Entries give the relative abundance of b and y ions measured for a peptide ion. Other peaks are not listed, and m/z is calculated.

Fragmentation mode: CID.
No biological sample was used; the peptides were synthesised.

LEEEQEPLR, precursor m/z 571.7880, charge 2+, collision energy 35
-----
(175.119 3) [y1]
(243.134 32) [b2]
(288.203 2) [y2]
(372.177 10) [b3]
(385.256 54) [y3]
(386.203 9) [y6^2]
(450.725 8) [y7^2]
(501.219 12) [b4]
(514.298 32) [y4]
(515.246 12) [y8^2]
(629.278 12) [b5]
(642.357 25) [y5]
(758.320 23) [b6]
(771.400 27) [y6]
(900.442 100) [y7]
(968.457 7) [b8]
(1029.485 5) [y8]
-----

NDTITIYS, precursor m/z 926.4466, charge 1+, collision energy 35
-----
(269.113 2) [y2]
(331.125 3) [b3]
(444.209 20) [b4]
(483.245 10) [y4]
(545.257 20) [b5]
(596.329 5) [y5]
(658.341 100) [b6]
(697.377 2) [y6]
(821.404 92) [b7]
-----

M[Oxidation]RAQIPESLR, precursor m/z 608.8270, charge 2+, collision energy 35
-----
(175.119 9) [y1]
(288.203 6) [y2]
(304.144 10) [b2]
(357.192 2) [b6^2]
(375.235 100) [y3]
(421.740 6) [y7^2]
(457.259 3) [y8^2]
(465.229 3) [b8^2]
(503.239 9) [b4]
(504.278 6) [y4]
(521.771 3) [b9^2]
(535.309 11) [y9^2]
(601.330 76) [y5]
(616.324 23) [b5]
(714.414 14) [y6]
(842.419 91) [b7]
(913.510 55) [y8]
(929.451 11) [b8]
(1042.535 27) [b9]
(1069.611 2) [y9]
-----

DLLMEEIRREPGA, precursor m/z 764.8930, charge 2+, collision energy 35
-----
(229.118 2) [b2]
(244.129 3) [y3]
(342.202 4) [b3]
(399.733 7) [y7^2]
(464.254 8) [y8^2]
(473.243 1) [b4]
(528.775 1) [y9^2]
(529.273 7) [y5]
(578.811 9) [b9^2]
(594.296 3) [y10^2]
(643.332 44) [b10^2]
(650.838 5) [y11^2]
(685.374 1) [y6]
(691.858 1) [b11^2]
(707.380 100) [y12^2]
(720.369 14) [b12^2]
(731.328 3) [b6]
(798.458 3) [y7]
(927.501 3) [y8]
(1000.513 4) [b8]
-----

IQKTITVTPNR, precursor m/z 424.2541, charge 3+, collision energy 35
-----
(175.119 3) [y1]
(185.626 2) [b3^2]
(193.611 11) [y3^2]
(242.150 10) [b2]
(244.135 14) [y4^2]
(289.162 8) [y2]
(292.692 3) [b5^2]
(293.669 4) [y5^2]
(343.216 25) [b6^2]
(344.193 7) [y6^2]
(370.245 13) [b3]
(386.215 100) [y3]
(392.750 19) [b7^2]
(400.735 2) [y7^2]
(443.274 22) [b8^2]
(471.293 2) [b4]
(487.262 64) [y4]
(491.800 5) [b9^2]
(515.306 37) [y9^2]
(548.822 2) [b10^2]
(579.336 20) [y10^2]
(584.377 8) [b5]
(586.331 23) [y5]
(685.424 9) [b6]
(687.378 5) [y6]
(784.493 7) [b7]
(885.540 2) [b8]
-----

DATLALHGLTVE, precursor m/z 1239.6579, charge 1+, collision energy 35
-----
(472.240 5) [b5]
(585.324 7) [b6]
(655.341 36) [y6]
(722.383 53) [b7]
(768.425 10) [y7]
(779.405 54) [b8]
(839.462 8) [y8]
(892.489 100) [b9]
(952.546 5) [y9]
(993.536 46) [b10]
(1053.594 5) [y10]
(1092.605 69) [b11]
(1124.631 37) [y11]
-----

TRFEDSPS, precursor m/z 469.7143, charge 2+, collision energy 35
-----
(203.103 57) [y2]
(258.156 12) [b2]
(290.135 13) [y3]
(368.667 3) [b6^2]
(405.162 4) [y4]
(417.193 45) [b7^2]
(534.204 8) [y5]
(649.294 21) [b5]
(681.273 17) [y6]
(736.326 100) [b6]
-----

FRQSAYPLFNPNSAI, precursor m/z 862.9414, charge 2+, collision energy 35
-----
(304.177 1) [b2]
(501.267 24) [y5]
(519.267 2) [b4]
(590.305 14) [b5]
(615.310 24) [y6]
(661.338 2) [b11^2]
(718.359 5) [b12^2]
(753.368 100) [b6]
(762.378 22) [y7]
(789.407 6) [y14^2]
(797.394 25) [b14^2]
(850.421 1) [b7]
(963.505 16) [b8]
(972.515 77) [y9]
(1110.573 58) [b9]
(1135.578 15) [y10]
(1206.615 1) [y11]
(1224.616 50) [b10]
(1421.706 2) [y13]
(1435.712 1) [b12]
-----

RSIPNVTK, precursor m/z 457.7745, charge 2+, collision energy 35
-----
(147.113 14) [y1]
(227.642 1) [b4^2]
(231.140 3) [y4^2]
(244.140 2) [b2]
(248.160 44) [y2]
(284.664 3) [b5^2]
(334.198 8) [b6^2]
(347.229 8) [y3]
(357.224 30) [b3]
(384.722 14) [b7^2]
(558.325 20) [y5]
(568.320 55) [b5]
(667.389 100) [b6]
(671.409 3) [y6]
(758.441 7) [y7]
(768.436 73) [b7]
-----

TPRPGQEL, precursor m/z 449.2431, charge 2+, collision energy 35
-----
(132.102 4) [y1]
(199.108 3) [b2]
(261.145 3) [y2]
(319.174 5) [b6^2]
(355.209 33) [b3]
(383.696 100) [b7^2]
(389.203 2) [y3]
(398.719 19) [y7^2]
(509.283 2) [b5]
(543.277 34) [y5]
(637.342 32) [b6]
(699.378 7) [y6]
(766.384 21) [b7]
(796.431 2) [y7]
-----

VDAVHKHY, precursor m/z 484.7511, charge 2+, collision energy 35
-----
(182.081 11) [y1]
(215.103 15) [b2]
(286.140 21) [b3]
(292.651 9) [y4^2]
(319.140 42) [y2]
(342.185 6) [y5^2]
(377.703 100) [y6^2]
(385.208 42) [b4]
(394.214 34) [b7^2]
(435.217 30) [y7^2]
(447.235 15) [y3]
(522.267 14) [b5]
(584.294 33) [y4]
(650.362 33) [b6]
(683.362 7) [y5]
(754.399 11) [y6]
(787.421 3) [b7]
(869.426 3) [y7]
-----